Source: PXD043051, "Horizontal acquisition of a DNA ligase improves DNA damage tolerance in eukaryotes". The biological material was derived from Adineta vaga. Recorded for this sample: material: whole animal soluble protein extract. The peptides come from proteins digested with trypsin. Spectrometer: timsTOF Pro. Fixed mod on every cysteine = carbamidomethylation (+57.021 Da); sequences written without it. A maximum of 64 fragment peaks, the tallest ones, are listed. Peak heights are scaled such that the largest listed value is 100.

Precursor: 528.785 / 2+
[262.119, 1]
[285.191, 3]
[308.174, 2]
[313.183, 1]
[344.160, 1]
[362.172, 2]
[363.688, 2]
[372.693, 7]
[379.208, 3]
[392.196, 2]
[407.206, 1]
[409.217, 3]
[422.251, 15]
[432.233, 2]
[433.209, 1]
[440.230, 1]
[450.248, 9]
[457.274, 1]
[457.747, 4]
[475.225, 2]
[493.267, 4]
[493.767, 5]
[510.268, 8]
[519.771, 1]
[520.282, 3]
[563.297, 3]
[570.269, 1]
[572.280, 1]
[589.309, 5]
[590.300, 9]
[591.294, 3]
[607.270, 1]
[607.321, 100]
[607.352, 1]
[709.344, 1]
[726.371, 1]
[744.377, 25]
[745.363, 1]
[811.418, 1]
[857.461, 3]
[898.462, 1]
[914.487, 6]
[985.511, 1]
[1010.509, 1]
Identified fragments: 285.191 a4+ | 308.174 int GLH | 313.183 b4+ | 344.160 int PTY-H2O | 362.172 int PTY | 363.688 y6-H2O++ | 372.693 y6++ | 379.208 int AGLH | 392.196 y3-NH3+ | 409.217 y3+ | 422.251 a5+ | 432.233 b5-H2O+ | 433.209 int PTYA | 450.248 b5+ | 457.747 y8++ | 493.267 y9++ | 493.767 y9++ 13C | 510.268 y4+ | 519.771 precursor-H2O++ | 589.309 y5-H2O+ | 590.300 y5-NH3+ | 607.321 y5+ | 726.371 y6-H2O+ | 744.377 y6+ | 811.418 b8+ | 857.461 y7+ | 914.487 y8+ | 985.511 y9+
Peptide matches:
#1 AAGLHPTYAR (very high)
Modified residues: none | Theoretical neutral mass: 1055.5512 Da | Bond coverage: 8 of 9 | Observed mass: 1055.555 Da | Residues the ladder does not order: A9-R10